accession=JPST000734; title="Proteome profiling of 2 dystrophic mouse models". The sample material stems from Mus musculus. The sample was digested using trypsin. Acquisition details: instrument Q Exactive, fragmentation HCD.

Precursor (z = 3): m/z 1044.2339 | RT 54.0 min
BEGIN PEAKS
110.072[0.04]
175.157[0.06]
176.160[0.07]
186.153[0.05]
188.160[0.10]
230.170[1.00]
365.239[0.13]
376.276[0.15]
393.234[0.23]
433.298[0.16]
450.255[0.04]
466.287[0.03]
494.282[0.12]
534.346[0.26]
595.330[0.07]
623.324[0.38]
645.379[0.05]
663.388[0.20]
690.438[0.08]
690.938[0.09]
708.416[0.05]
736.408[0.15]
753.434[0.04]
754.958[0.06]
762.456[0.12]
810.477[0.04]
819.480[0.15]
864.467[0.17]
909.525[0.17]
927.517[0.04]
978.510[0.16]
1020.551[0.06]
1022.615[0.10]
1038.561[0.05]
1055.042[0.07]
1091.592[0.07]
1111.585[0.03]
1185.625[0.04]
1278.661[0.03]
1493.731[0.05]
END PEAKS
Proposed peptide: (tmt)-YTELQNLGETDEEK(tmt)LFVETGK(tmt)
Est. probability: 0.99
Mods: a TMT 6/10/11-plex tag on the N-terminus, a TMT 6/10/11-plex tag on K14 and a TMT 6/10/11-plex tag on K21
Monoisotopic mass: 3129.6690 Da
Matched intensity: 91%
Bonds covered: 18 of 20
Protein: Small ribosomal subunit protein mS23 (Mrps23, Q8VE22)
Protein positions: 103-123
Protein's organism: Mus musculus
Precursor neutral mass: 3129.680 Da
Residues whose order the peaks leave open: G8-E9, T10-D11
Annotated peaks: 230.17 is tag ion, 623.32 is b3, 534.35 is y3, 393.23 is b1, 663.39 is y4, 909.53 is y6, 864.47 is b5, 433.30 is y2, 978.51 is b6, 376.28 is y1, 736.41 is b4, 819.48 is y10^2, 365.24 is a1, 762.46 is y5, 494.28 is b2, 1022.62 is y7, 690.94 is y8^2+i, 690.44 is y8^2, 1055.04 is b14^2, 1091.59 is b7, 595.33 is a3, 754.96 is y9^2, 1020.55 is y14^2, 645.38 is y4-H2O, 1038.56 is precursor-NH3^3, 708.42 is a4, 1493.73 is b11, 810.48 is y10-H2O^2, 927.52 is y12^2, 1111.59 is b15^2, 466.29 is a2